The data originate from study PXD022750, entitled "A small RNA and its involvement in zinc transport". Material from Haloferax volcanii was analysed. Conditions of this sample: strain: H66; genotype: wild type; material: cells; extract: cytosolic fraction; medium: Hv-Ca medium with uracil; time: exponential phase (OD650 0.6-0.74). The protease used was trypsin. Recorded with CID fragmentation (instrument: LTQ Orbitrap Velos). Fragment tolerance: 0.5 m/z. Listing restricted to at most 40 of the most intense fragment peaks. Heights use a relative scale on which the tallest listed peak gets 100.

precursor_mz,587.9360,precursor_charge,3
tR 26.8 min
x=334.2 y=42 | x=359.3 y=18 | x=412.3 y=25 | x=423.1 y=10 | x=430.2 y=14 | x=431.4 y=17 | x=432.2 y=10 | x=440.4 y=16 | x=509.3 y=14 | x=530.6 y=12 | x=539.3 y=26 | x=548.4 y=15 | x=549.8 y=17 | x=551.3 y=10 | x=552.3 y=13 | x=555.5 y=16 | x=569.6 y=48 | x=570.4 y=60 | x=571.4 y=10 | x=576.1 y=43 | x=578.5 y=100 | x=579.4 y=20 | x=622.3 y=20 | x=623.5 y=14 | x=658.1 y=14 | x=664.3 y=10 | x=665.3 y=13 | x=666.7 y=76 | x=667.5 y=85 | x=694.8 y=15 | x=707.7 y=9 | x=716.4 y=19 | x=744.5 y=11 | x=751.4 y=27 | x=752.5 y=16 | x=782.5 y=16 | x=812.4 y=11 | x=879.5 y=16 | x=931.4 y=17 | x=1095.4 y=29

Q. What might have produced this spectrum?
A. DGGTVSM[+15.9949]SNDDPPVVQK
Est. probability: 0.99

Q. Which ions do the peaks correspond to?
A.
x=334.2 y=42 y6^2 | x=359.3 y=18 none | x=412.3 y=25 b5-H2O | x=423.1 y=10 none | x=430.2 y=14 b5 | x=431.4 y=17 none | x=432.2 y=10 none | x=440.4 y=16 y8-H2O^2 | x=509.3 y=14 none | x=530.6 y=12 none | x=539.3 y=26 b11-H2O^2 | x=548.4 y=15 b11^2 | x=549.8 y=17 y10^2 | x=551.3 y=10 none | x=552.3 y=13 none | x=555.5 y=16 none | x=569.6 y=48 none | x=570.4 y=60 y5 | x=571.4 y=10 y5 isotope | x=576.1 y=43 none | x=578.5 y=100 none | x=579.4 y=20 none | x=622.3 y=20 none | x=623.5 y=14 none | x=658.1 y=14 none | x=664.3 y=10 b7 | x=665.3 y=13 none | x=666.7 y=76 y12^2 | x=667.5 y=85 y6 | x=694.8 y=15 b14^2 | x=707.7 y=9 none | x=716.4 y=19 y13^2 | x=744.5 y=11 b15^2 | x=751.4 y=27 b8 | x=752.5 y=16 b8 isotope | x=782.5 y=16 y7 | x=812.4 y=11 none | x=879.5 y=16 y8-H2O | x=931.4 y=17 none | x=1095.4 y=29 b11

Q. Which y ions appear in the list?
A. y5, y6, y7, y10, y12 and y13.

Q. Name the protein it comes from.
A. A-type ATP synthase subunit I (FQA18_05205, A0A6C0UN68), residues 337 to 353; it is shared, with other genes numbering 1.